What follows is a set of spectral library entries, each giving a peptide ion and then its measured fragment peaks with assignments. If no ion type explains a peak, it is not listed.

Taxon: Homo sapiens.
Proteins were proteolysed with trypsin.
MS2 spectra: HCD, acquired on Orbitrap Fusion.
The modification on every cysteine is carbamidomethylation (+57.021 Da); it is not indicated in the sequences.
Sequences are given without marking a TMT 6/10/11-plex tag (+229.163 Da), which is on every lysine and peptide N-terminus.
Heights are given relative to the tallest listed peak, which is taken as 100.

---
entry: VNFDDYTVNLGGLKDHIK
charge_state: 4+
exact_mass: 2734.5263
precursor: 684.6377
msms:
  - [110.071, 14, "H immonium"]
  - [120.081, 14, "F immonium"]
  - [136.076, 67, "Y immonium"]
  - [230.170, 48, "cleaved tag"]
  - [376.276, 63, "y1+"]
  - [443.283, 13, "b2+"]
  - [489.359, 14, "y2+"]
  - [518.324, 14, "y10+++"]
  - [551.350, 11, "y11+++"]
  - [626.422, 18, "y3+"]
  - [634.907, 12, "y7++"]
  - [635.408, 14, "y7++ M+1"]
  - [663.420, 84, "y8++"]
  - [680.384, 11, "prec-NH3++++"]
  - [680.636, 12, "prec-NH3++++ M+1"]
  - [705.376, 18, "b4+"]
  - [719.961, 32, "y9++"]
  - [768.471, 16, "y10-NH3++"]
  - [776.983, 66, "y10++"]
  - [820.404, 100, "b5+"]
  - [826.518, 27, "y11++"]
  - [877.040, 14, "y12++"]
  - [983.468, 37, "b6+"]
  - [1046.559, 13, "b15-H2O++"]
  - [1066.502, 33, "b7-H2O+"]
  - [1084.512, 38, "b7+"]
Match probability: 0.99

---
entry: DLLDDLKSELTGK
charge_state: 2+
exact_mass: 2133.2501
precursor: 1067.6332
msms:
  - [230.170, 66, "cleaved tag"]
  - [345.197, 37, "b1+"]
  - [376.275, 24, "y1+"]
  - [433.297, 29, "y2+"]
  - [458.281, 26, "b2+"]
  - [534.345, 21, "y3+"]
  - [571.365, 24, "b3+"]
  - [636.383, 9, "b7++"]
  - [647.429, 31, "y4+"]
  - [667.427, 82, "y8++"]
  - [686.392, 61, "b4+"]
  - [724.940, 76, "y9++"]
  - [744.422, 11, "b9++"]
  - [776.473, 17, "y5+"]
  - [782.455, 16, "y10++"]
  - [800.967, 9, "b10++"]
  - [801.418, 68, "b5+"]
  - [838.996, 10, "y11++"]
  - [851.494, 11, "b11++"]
  - [863.504, 51, "y6+"]
  - [895.538, 100, "y12++"]
  - [914.502, 15, "b6+"]
  - [1058.629, 86, "prec-H2O++"]
  - [1220.764, 20, "y7+"]
  - [1271.761, 29, "b7+"]
  - [1333.845, 59, "y8+"]
  - [1358.786, 10, "b8+"]
  - [1448.874, 45, "y9+"]
  - [1487.828, 19, "b9+"]
  - [1563.902, 28, "y10+"]
  - [1600.922, 16, "b10+"]
  - [1676.987, 12, "y11+"]
  - [1701.970, 10, "b11+"]
  - [1758.993, 7, "b12+"]
  - [1790.060, 13, "y12+"]
Match probability: 0.99

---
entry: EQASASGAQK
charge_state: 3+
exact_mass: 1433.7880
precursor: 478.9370
msms:
  - [101.071, 11, "Q immonium"]
  - [141.066, 5, "internal AS-H2O"]
  - [145.061, 9, "internal SG"]
  - [159.077, 4, "internal AS"]
  - [198.088, 5, "internal ASG-H2O"]
  - [200.103, 5, "internal QA"]
  - [216.098, 6, "internal ASG"]
  - [230.170, 21, "cleaved tag"]
  - [244.158, 21, "y2-NH3++"]
  - [252.671, 13, "y2++"]
  - [279.676, 4, "y3-NH3++"]
  - [288.189, 4, "y3++"]
  - [359.213, 8, "b1+"]
  - [376.276, 100, "y1+"]
  - [486.326, 6, "y2-H2O+"]
  - [487.271, 36, "b2+"]
  - [487.309, 39, "y2-NH3+"]
  - [504.335, 99, "y2+"]
  - [530.314, 9, "a3+"]
  - [558.308, 53, "b3+"]
  - [575.372, 27, "y3+"]
  - [615.370, 5, "y4-NH3+"]
  - [617.346, 8, "a4+"]
  - [627.331, 40, "b4-H2O+"]
  - [632.394, 37, "y4+"]
  - [645.341, 64, "b4+"]
  - [688.384, 11, "a5+"]
  - [698.369, 10, "b5-H2O+"]
  - [702.401, 4, "y5-NH3+"]
  - [716.379, 42, "b5+"]
  - [719.426, 25, "y5+"]
  - [775.416, 5, "a6+"]
  - [790.464, 5, "y6+"]
  - [803.410, 19, "b6+"]
  - [842.421, 8, "b7-H2O+"]
  - [860.432, 32, "b7+"]
  - [931.470, 8, "b8+"]
Match probability: 0.99

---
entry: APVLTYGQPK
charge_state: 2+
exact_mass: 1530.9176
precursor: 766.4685
msms:
  - [169.133, 6, "internal PV-CO"]
  - [197.128, 10, "internal PV"]
  - [230.170, 65, "cleaved tag"]
  - [273.212, 39, "a1+"]
  - [301.207, 74, "b1+"]
  - [310.212, 5, "internal PVL"]
  - [376.275, 9, "y1+"]
  - [398.259, 5, "b2+"]
  - [411.261, 4, "internal PVLT"]
  - [469.334, 8, "a3+"]
  - [473.328, 100, "y2+"]
  - [497.328, 20, "b3+"]
  - [582.419, 4, "a4+"]
  - [583.377, 3, "y3-H2O+"]
  - [584.358, 3, "y3-NH3+"]
  - [601.387, 6, "y3+"]
  - [610.413, 24, "b4+"]
  - [616.366, 5, "y9++"]
  - [658.409, 30, "y4+"]
  - [693.451, 3, "b5-H2O+"]
  - [711.461, 18, "b5+"]
  - [757.467, 4, "prec-H2O++"]
  - [757.960, 10, "prec-NH3++"]
  - [821.473, 25, "y5+"]
  - [846.531, 3, "a6+"]
  - [874.526, 9, "b6+"]
  - [922.520, 32, "y6+"]
  - [931.546, 10, "b7+"]
  - [1031.610, 8, "a8+"]
  - [1035.603, 19, "y7+"]
  - [1059.604, 29, "b8+"]
  - [1134.675, 3, "y8+"]
  - [1231.725, 57, "y9+"]
Match probability: 0.99

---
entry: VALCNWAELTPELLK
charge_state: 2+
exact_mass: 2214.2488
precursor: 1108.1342
msms:
  - [227.103, 3, "internal PE"]
  - [230.170, 39, "cleaved tag"]
  - [301.244, 16, "a1+"]
  - [329.238, 30, "b1+"]
  - [340.186, 4, "internal PEL"]
  - [372.280, 4, "a2+"]
  - [376.276, 40, "y1+"]
  - [400.276, 36, "b2+"]
  - [485.365, 6, "a3+"]
  - [489.360, 20, "y2+"]
  - [513.360, 29, "b3+"]
  - [602.444, 20, "y3+"]
  - [645.397, 8, "a4+"]
  - [673.390, 20, "b4+"]
  - [731.488, 3, "y4+"]
  - [759.439, 5, "a5+"]
  - [787.434, 33, "b5+"]
  - [810.532, 2, "y5-H2O+"]
  - [828.540, 100, "y5+"]
  - [929.589, 33, "y6+"]
  - [945.518, 17, "a6+"]
  - [973.514, 27, "b6+"]
  - [1042.672, 22, "y7+"]
  - [1044.551, 24, "b7+"]
  - [1099.126, 12, "prec-H2O++"]
  - [1099.624, 30, "prec-NH3++"]
  - [1145.598, 5, "a8+"]
  - [1153.704, 4, "y8-H2O+"]
  - [1156.571, 3, "b8-NH3+"]
  - [1171.714, 18, "y8+"]
  - [1173.593, 40, "b8+"]
  - [1242.752, 26, "y9+"]
  - [1258.682, 3, "a9+"]
  - [1286.677, 28, "b9+"]
  - [1359.731, 3, "a10+"]
  - [1369.716, 5, "b10-H2O+"]
  - [1387.725, 36, "b10+"]
  - [1428.831, 10, "y10+"]
  - [1542.876, 8, "y11+"]
  - [1613.823, 5, "b12+"]
  - [1702.904, 8, "y12+"]
  - [1726.908, 4, "b13+"]
  - [1815.979, 4, "y13+"]
  - [1839.981, 3, "b14+"]
  - [1887.027, 7, "y14+"]
Match probability: 0.99